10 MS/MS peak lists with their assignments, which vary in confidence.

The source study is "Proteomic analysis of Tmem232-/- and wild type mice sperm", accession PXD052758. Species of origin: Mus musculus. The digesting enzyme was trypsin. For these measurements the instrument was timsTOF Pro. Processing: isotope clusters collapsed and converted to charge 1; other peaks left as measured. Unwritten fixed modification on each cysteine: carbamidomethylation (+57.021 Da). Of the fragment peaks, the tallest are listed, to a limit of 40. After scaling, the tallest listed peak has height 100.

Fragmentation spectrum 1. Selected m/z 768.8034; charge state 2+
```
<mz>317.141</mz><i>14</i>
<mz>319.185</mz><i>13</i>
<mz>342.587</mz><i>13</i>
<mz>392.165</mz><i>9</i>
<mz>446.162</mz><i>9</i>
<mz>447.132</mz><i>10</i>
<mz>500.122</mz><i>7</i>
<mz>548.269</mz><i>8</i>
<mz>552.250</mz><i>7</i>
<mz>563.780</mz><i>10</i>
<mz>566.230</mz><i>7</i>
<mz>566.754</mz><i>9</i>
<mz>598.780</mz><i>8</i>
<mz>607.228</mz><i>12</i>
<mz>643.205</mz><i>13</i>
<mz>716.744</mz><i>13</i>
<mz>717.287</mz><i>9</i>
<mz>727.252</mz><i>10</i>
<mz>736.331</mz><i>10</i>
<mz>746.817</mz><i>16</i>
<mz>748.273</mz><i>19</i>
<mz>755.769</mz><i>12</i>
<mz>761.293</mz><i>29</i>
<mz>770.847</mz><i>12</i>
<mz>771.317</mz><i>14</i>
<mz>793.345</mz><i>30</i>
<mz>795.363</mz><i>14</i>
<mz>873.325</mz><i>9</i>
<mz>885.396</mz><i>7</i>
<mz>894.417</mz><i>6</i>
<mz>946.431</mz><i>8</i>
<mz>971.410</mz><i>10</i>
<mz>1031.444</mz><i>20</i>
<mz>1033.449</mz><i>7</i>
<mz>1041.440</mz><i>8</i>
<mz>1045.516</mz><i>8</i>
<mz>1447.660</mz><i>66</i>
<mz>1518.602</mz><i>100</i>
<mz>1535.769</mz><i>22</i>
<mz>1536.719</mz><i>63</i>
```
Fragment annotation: y3 = 392.17, y6 = 736.33, y7 = 793.35, y9 = 1031.44, y10 2+ = 566.75, b5 = 643.21, y2-H2O = 317.14
Suggested sequence: ECDTHTGACLGCR
P(correct): 0.90
Modifications: only the fixed ones
Elemental formula: C57H93N21O23S3
Backbone bonds with an ion: 6 of 12

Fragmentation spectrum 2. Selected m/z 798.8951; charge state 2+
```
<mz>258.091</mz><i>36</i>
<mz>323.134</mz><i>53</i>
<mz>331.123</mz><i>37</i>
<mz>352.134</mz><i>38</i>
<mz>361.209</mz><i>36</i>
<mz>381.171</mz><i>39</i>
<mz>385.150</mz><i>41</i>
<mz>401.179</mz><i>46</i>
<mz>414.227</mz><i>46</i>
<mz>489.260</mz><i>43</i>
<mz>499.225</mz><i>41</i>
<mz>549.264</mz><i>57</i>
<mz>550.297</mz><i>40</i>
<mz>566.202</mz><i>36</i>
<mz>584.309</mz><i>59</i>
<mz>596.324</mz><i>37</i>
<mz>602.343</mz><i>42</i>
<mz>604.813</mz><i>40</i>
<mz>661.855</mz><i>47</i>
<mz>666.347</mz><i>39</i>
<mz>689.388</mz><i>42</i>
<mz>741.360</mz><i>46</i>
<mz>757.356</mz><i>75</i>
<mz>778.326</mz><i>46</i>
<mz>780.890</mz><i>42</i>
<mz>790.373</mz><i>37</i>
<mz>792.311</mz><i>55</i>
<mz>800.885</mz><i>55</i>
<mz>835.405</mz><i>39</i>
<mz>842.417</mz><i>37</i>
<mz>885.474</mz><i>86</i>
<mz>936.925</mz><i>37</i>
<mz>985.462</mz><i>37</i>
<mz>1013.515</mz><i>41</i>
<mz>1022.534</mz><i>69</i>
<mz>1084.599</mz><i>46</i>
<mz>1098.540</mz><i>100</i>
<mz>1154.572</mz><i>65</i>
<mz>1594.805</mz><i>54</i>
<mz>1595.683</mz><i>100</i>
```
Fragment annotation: y5 = 549.26, y7 = 757.36, y9 = 985.46, y10 = 1098.54, b2 = 258.09, b4 = 499.23, y13-H2O 2+ = 741.36, p-NH3 2+ = 790.37
Suggested sequence: PCQLLLDHANNSSK
P(correct): 0.65
Other contenders: anything else - 0.35

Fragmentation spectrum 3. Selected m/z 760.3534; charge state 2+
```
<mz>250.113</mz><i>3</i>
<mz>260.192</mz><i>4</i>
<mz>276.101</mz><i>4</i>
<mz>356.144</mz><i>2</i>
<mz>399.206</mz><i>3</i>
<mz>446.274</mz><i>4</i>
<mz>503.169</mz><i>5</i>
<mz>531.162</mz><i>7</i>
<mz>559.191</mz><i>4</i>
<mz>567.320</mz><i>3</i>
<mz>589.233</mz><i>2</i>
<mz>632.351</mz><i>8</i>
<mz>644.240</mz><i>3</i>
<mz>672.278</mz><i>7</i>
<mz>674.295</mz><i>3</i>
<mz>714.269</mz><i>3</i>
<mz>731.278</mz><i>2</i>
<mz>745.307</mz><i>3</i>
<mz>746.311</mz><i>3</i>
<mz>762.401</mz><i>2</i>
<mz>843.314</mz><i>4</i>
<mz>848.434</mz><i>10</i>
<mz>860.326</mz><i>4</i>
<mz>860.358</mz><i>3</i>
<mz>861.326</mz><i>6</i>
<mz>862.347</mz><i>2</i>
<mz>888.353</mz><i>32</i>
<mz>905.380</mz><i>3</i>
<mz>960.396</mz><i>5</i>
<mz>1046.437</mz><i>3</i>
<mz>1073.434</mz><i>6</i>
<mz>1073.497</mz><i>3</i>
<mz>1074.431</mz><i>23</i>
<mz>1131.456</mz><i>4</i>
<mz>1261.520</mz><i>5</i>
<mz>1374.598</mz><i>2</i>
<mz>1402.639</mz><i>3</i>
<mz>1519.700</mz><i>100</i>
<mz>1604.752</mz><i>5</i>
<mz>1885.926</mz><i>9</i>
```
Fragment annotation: y2 = 260.19, y3 = 446.27, y4 = 632.35, y6 = 848.43, b4 = 559.19, b5 = 672.28, b7 = 888.35, b8 = 1074.43, a7 = 860.36, a8 = 1046.44, p = 1519.70
Suggested sequence: M(+15.99)E(-18.01)NWLSEWWLK
P(correct): 0.70
Other contenders: ME(-18.01)NW(+15.99)LSEWWLK - 0.15; anything else - 0.15
These differ only in where the modification sits.

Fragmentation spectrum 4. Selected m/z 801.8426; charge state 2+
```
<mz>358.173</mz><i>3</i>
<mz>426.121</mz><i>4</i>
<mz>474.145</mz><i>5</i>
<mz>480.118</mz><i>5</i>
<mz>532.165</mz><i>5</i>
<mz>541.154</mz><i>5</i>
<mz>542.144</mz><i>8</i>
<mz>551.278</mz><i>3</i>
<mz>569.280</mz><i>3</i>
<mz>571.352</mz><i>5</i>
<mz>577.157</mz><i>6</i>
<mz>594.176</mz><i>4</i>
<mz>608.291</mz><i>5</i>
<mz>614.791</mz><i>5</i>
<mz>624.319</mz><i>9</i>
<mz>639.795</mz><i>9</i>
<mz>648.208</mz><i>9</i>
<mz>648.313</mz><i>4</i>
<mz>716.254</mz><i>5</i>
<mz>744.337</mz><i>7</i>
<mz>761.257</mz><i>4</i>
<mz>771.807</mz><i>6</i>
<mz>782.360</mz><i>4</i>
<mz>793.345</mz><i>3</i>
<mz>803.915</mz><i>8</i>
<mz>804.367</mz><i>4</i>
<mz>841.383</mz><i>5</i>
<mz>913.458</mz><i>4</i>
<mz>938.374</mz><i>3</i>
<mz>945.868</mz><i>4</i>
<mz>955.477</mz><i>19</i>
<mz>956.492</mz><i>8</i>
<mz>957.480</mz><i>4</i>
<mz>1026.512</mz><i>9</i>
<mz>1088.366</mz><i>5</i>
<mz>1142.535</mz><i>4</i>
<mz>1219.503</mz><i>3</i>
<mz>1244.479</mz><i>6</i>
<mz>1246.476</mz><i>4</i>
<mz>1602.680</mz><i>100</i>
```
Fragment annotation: y6 = 624.32, y9 = 955.48, y10 = 1026.51, y12 2+ = 614.79, y15 2+ = 744.34, b7 = 648.21, b13 = 1244.48, y8-NH3 = 841.38, p = 1602.68
Suggested sequence: N(+0.98)GDSSDAPAYGAHPSR
P(correct): 0.75
Other contenders: anything else - 0.25

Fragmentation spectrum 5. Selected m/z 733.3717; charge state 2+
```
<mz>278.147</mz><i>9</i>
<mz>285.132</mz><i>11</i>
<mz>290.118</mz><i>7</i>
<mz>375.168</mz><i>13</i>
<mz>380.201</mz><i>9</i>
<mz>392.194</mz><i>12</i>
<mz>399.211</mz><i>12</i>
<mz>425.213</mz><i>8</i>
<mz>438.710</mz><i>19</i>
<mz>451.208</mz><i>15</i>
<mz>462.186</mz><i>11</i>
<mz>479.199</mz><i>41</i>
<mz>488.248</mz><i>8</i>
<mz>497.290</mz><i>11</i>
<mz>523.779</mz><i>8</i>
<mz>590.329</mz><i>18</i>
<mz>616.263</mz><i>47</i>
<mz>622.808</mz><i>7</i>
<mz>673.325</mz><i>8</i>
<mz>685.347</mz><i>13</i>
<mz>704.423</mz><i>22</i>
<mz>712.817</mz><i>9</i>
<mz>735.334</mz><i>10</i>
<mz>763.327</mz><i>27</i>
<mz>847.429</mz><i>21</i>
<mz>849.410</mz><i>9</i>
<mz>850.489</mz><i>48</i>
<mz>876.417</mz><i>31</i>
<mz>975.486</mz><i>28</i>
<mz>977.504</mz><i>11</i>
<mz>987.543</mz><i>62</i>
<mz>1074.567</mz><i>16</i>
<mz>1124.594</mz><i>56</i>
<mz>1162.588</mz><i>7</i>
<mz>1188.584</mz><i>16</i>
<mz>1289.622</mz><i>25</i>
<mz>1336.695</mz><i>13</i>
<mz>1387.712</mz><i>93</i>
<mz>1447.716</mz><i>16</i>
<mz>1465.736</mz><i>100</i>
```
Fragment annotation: y3 = 392.19, y5 = 590.33, y7 = 850.49, y8 = 987.54, y9 = 1124.59, b3 = 479.20, b4 = 616.26, b5 = 763.33, b6 = 876.42, b6 2+ = 438.71, b7 = 975.49, b7 2+ = 488.25, b8 = 1074.57, b9 = 1188.58, y3-NH3 = 375.17, a3 = 451.21, a5 = 735.33, p = 1465.74, HF internal = 285.13, HFLV internal = 497.29
Suggested sequence: (+26.02)-EWHHFLVVNMK
P(correct): 0.80
Other contenders: anything else - 0.20

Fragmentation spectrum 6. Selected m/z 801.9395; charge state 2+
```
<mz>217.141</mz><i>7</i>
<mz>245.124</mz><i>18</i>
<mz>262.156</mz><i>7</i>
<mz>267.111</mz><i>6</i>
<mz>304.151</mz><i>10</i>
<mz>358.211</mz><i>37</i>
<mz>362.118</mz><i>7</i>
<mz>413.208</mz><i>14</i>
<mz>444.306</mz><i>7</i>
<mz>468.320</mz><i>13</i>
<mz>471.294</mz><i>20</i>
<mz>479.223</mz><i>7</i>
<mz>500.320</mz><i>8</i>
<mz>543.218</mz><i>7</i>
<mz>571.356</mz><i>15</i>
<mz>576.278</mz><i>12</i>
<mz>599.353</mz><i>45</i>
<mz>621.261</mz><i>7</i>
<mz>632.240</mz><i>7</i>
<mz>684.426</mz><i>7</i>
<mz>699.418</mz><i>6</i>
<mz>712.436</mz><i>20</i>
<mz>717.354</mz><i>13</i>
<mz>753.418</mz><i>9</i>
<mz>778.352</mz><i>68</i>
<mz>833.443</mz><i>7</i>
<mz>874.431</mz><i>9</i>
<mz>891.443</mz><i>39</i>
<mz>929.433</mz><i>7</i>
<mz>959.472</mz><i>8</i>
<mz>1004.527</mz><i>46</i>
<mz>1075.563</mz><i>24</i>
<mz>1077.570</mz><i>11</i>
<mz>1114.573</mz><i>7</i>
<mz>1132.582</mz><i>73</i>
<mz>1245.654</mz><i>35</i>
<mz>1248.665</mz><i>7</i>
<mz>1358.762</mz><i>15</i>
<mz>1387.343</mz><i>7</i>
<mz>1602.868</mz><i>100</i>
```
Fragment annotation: y3 = 413.21, y4 = 576.28, y6 = 778.35, y7 = 891.44, y8 = 1004.53, y9 = 1075.56, y10 = 1132.58, y11 = 1245.65, y12 = 1358.76, y13 2+ = 753.42, b2 = 245.12, b3 = 358.21, b4 = 471.29, b6 = 599.35, b7 = 712.44, y10-H2O = 1114.57, a6 = 571.36, p = 1602.87
Suggested sequence: PFILGALIAMYEHK
P(correct): 0.99
Modifications: none
Elemental formula: C77H119N17O18S
Backbone bonds with an ion: 10 of 13

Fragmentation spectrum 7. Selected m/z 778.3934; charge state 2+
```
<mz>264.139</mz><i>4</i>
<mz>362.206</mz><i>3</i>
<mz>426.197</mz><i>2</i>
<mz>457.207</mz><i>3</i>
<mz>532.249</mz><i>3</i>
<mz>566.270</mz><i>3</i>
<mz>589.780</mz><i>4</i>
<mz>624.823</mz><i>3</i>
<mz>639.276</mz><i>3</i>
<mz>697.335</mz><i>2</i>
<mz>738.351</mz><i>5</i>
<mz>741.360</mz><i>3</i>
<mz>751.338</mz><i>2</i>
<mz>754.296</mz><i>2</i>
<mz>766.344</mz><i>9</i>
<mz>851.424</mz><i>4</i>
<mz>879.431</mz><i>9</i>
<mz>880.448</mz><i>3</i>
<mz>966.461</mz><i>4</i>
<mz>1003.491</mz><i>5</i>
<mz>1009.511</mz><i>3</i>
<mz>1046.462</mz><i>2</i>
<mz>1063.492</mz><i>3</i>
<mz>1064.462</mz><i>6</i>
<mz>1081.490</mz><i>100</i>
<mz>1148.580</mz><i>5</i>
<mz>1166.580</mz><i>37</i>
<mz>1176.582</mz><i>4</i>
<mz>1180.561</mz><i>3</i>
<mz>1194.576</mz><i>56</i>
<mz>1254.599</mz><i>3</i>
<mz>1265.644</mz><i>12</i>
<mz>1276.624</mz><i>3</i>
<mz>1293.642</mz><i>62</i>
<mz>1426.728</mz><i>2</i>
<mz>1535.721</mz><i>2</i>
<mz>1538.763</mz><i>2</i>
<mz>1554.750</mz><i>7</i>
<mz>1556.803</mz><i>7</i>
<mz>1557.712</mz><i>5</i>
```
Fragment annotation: y3 = 362.21, b7 = 766.34, b8 = 879.43, b9 = 966.46, b10 = 1081.49, b11 = 1194.58, b12 = 1293.64, b4-NH3 = 426.20, b10-H2O = 1063.49, b10-NH3 = 1064.46, b10-H2O 2+ = 532.25, b12-NH3 = 1276.62, a7 = 738.35, a11 = 1166.58, a12 = 1265.64
Suggested sequence: KAQDEGHLSDIVPF
P(correct): 0.90
Modifications: none
Elemental formula: C69H106N18O23
Backbone bonds with an ion: 6 of 13

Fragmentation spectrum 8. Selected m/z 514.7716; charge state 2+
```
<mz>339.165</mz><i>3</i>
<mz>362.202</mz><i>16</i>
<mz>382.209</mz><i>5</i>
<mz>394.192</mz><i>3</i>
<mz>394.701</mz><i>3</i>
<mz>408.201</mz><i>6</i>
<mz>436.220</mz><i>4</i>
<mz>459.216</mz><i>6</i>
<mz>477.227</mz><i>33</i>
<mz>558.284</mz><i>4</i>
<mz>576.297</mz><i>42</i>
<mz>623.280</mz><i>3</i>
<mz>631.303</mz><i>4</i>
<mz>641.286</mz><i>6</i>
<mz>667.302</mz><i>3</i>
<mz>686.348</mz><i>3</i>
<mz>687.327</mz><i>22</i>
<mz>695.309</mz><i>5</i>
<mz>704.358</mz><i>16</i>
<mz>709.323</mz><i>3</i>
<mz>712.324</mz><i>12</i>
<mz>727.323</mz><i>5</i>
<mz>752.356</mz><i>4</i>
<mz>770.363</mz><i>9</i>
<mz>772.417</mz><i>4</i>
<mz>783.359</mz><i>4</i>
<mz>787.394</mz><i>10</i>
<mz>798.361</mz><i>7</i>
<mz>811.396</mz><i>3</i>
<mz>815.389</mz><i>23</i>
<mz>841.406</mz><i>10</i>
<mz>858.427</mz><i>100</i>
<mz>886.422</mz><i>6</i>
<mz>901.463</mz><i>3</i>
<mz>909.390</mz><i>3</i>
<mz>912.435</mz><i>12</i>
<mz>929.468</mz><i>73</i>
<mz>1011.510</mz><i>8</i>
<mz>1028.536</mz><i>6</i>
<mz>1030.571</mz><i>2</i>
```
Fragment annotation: y4 = 362.20, y5 = 477.23, y6 = 576.30, y7 = 704.36, y8 = 787.39, y9 = 858.43, y10 = 929.47, b9 = 811.40, y5-H2O = 459.22, y6-H2O = 558.28, y7-H2O = 686.35, y7-NH3 = 687.33, y8-NH3 = 770.36, y9-NH3 = 841.41, y10-NH3 = 912.44, b5-NH3 = 436.22, p = 1028.54, AT(-18.01)QV internal = 382.21
Suggested sequence: VAAT(-18.01)QVDGSAK
P(correct): 0.90
Modifications: dehydration on T4
Elemental formula: C43H73N13O16
Backbone bonds with an ion: 8 of 10

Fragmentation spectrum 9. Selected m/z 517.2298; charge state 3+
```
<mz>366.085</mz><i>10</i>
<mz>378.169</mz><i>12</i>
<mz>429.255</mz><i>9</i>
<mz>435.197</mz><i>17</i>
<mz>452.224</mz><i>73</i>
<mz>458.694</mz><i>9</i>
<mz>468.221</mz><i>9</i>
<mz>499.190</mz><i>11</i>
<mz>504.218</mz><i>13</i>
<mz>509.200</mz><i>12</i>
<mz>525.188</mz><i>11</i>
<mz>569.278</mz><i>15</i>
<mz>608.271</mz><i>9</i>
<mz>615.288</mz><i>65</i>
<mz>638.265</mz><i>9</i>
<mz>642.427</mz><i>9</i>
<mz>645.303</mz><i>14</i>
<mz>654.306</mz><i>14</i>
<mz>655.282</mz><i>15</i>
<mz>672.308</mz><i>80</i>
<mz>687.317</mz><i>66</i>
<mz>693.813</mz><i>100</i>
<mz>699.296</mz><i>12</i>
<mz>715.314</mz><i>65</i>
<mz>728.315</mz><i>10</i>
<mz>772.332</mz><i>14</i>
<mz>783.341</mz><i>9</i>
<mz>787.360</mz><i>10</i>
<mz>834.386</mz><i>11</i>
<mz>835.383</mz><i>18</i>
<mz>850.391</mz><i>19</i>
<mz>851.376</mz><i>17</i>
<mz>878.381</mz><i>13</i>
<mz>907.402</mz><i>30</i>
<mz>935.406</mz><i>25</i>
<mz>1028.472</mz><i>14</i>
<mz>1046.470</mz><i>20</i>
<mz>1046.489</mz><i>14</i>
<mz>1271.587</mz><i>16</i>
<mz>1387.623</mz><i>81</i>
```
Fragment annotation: y4 = 452.22, y5 = 615.29, y6 = 672.31, y7 = 835.38, y10 = 1046.47, y12 2+ = 645.30, y13 2+ = 693.81, b4 = 504.22, b7 = 715.31, b8 = 878.38, b9 = 935.41, y4-NH3 = 435.20, y6-NH3 = 655.28, y12-H2O = 1271.59, a7 = 687.32, a9 = 907.40
Suggested sequence: YD(-18.01)SRPGGYGYGYGR
P(correct): 0.85
Other contenders: anything else - 0.15
Modifications: dehydration on D2
Elemental formula: C70H92N20O21
Backbone bonds with an ion: 7 of 13

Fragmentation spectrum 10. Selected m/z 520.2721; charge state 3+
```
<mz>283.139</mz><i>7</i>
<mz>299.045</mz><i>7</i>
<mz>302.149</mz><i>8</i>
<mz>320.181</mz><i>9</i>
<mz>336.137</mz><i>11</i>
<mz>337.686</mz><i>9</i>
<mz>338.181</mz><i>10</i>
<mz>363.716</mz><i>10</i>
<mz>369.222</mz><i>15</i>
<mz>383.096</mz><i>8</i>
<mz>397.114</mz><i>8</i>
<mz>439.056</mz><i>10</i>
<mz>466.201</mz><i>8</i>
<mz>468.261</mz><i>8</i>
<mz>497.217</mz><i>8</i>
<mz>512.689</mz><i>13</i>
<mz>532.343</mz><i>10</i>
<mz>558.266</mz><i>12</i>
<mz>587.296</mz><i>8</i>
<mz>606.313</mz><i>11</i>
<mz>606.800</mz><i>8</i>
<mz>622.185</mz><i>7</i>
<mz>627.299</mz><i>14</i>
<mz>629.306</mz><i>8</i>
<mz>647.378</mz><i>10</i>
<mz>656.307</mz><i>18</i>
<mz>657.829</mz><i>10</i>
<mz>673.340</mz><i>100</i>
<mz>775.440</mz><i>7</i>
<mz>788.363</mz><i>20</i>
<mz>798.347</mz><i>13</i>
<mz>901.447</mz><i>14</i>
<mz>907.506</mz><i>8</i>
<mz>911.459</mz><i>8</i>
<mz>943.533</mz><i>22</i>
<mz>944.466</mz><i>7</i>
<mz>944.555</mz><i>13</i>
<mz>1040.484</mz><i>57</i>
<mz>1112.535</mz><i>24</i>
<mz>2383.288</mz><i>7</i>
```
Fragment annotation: y2 = 338.18, y5 = 673.34, y6 = 788.36, y7 = 901.45, y9 = 1112.54, y10 2+ = 606.31, y5-NH3 = 656.31
Suggested sequence: HLPVPNLDPHTYR
P(correct): 0.99
Modifications: none
Elemental formula: C71H107N21O19
Backbone bonds with an ion: 6 of 12